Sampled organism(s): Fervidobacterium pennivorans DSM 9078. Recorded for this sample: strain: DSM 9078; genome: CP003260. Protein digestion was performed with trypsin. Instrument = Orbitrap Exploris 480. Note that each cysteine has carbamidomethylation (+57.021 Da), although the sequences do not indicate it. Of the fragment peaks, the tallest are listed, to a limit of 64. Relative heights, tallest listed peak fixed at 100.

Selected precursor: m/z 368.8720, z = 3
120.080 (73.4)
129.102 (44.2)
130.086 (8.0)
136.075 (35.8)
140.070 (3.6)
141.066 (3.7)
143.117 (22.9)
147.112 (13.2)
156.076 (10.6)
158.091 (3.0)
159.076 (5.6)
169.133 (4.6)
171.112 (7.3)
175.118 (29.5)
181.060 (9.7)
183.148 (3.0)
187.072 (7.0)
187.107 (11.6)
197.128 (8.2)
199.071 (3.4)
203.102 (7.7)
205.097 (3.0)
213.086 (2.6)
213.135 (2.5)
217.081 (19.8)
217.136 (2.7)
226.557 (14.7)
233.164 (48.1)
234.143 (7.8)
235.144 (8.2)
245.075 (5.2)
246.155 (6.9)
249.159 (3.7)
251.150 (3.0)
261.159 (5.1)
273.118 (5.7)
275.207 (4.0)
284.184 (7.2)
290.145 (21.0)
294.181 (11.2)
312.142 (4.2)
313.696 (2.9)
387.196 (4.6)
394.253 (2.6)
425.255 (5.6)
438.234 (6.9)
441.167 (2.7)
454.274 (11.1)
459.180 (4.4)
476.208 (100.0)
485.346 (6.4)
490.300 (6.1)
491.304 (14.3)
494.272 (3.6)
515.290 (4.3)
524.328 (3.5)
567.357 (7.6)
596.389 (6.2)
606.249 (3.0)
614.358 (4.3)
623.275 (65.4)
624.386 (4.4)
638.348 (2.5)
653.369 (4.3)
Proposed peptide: DVIYVKPDR
ID confidence: good, 95%
Could also be: none found
Modifications: none
Theoretical neutral mass: 1103.5975 Da
Error: -3.0 ppm
Cleavages seen: 5 of 8
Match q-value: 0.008
Organism: Fervidobacterium pennivorans
Residues the ladder does not order: D1-Y4
Fragment matches: y_1 at 175.118, y_2 at 290.145, y_3 at 387.196, y_4 at 515.290, y_5 at 614.358, y_1-NH3 at 158.091, y_2-NH3 at 273.118, a_2 at 187.107, imm. Y at 136.075